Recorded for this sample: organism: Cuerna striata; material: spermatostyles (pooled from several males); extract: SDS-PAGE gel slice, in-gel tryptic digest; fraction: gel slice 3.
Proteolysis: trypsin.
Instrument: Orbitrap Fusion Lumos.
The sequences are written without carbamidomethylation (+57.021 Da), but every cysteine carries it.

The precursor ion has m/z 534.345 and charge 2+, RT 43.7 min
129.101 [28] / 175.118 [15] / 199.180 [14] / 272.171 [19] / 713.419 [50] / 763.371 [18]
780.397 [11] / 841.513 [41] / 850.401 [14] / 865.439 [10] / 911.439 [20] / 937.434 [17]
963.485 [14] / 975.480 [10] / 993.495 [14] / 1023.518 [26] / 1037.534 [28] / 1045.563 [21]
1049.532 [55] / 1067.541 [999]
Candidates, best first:
#1 IIKPTVTAPK | low, 60%
Explained peaks:
713.419 y7
841.513 y8
129.101 y1-H2O
199.180 a2